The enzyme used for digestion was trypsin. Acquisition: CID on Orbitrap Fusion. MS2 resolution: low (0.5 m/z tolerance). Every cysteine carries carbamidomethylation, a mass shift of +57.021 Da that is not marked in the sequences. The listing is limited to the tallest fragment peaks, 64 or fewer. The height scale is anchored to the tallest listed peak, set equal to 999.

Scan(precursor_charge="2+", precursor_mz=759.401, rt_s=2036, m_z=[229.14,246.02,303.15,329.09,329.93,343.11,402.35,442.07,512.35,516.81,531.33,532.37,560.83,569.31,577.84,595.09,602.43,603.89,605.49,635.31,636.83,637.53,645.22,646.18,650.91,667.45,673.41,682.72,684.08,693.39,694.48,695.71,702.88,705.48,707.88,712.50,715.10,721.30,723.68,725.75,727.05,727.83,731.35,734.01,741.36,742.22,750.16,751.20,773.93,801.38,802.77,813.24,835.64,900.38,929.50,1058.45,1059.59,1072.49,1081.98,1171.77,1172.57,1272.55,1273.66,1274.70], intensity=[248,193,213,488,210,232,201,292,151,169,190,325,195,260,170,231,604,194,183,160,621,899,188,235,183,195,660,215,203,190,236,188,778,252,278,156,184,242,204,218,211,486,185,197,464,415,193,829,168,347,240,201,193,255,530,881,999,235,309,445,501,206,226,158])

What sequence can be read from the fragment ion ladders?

For precursor m/z 759.401 and charge 2+: neutral mass 1516.787 Da.

With water plus a proton (19.018) as the starting point, the y ladder from the C-terminus reads:
y2 303.15: +284.13 = a gap that could be F + H, or H + M(+15.99), or K/Q + R
y3 402.35: +99.20 = V
y4 531.33: +128.98 = E
y5 602.43: +71.10 = A
y6 673.41: +70.98 = A
y7 801.38: +127.97 = K/Q
y8 929.50: +128.12 = K/Q
y9 1058.45: +128.95 = E
y10 1171.77: +113.32 = L/I
y11 1272.55: +100.78 = T
Mass difference, last y ion to MH+: 245.24 = a gap that could be M + N

These steps get as far as [gap 245.24]TLE(K/Q)(K/Q)AAEV[gap 284.13], leaving the gaps open. L is written for L/I.

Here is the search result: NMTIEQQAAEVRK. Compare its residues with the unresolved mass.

NM weighs 245.083, for the gap of 245.24.
RK weighs 284.196, for the gap of 284.13.
Calculated mass 1516.767 Da; observed 1516.787 Da.

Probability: 99%
Annotated peaks: 1058.45 -> y9; 751.20 -> p-NH3++; 673.41 -> y6; 636.83 -> y11++; 602.43 -> y5; 929.50 -> y8; 329.09 -> b3-H2O; 1171.77 -> y10; 801.38 -> y7; 442.07 -> b4-H2O; 229.14 -> b2-NH3; 303.15 -> y2; 1272.55 -> y11; 402.35 -> y3; 246.02 -> b2; 531.33 -> y4